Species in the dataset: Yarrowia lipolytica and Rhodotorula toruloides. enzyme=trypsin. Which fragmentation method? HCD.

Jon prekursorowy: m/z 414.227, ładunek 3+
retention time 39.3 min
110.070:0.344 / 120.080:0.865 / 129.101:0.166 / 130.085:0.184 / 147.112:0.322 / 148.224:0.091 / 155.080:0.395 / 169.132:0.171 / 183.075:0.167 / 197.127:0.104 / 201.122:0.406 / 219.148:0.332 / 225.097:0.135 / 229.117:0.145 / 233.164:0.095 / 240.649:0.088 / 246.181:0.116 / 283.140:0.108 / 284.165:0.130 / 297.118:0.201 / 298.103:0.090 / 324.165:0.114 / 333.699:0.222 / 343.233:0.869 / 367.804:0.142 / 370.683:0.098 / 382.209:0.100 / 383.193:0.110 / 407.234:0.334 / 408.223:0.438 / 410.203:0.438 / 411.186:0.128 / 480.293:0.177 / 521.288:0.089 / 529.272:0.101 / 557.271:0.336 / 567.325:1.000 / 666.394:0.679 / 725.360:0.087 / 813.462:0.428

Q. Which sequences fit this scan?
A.
#1 QADLFVSHPVK - 0.99

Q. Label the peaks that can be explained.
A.
147.112: y1
246.181: y2
343.233: y3
480.293: y4
240.649: y4++
567.325: y5
284.165: y5++
666.394: y6
333.699: y6++
813.462: y7
407.234: y7++
521.288: y9++
129.101: y1-H2O
130.085: y1-NH3
183.075: b2-NH3
297.118: b3-H2O
298.103: b3-NH3
410.203: b4-H2O
411.186: b4-NH3
557.271: b5-H2O
408.223: precursor-H2O+++
169.132: internal PV-CO
197.127: internal PV
201.122: internal DL-CO
225.097: internal SH
229.117: internal DL
324.165: internal VSH
110.070: immonium H
120.080: immonium F

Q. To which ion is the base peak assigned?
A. At m/z 567.325: y5, corresponding to the last 5 residues (SHPVK), charge 1+.

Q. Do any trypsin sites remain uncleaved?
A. No site was missed.

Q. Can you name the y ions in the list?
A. y1, y2, y3, y4, y5, y6, y7 and y9.

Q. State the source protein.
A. Trehalose synthase, glycosyltransferase family 4 protein (Rt10032_c04g2003, A0A511KDG3, Rhodotorula toruloides), residues 401 to 411; it is shared, with other genes numbering 2.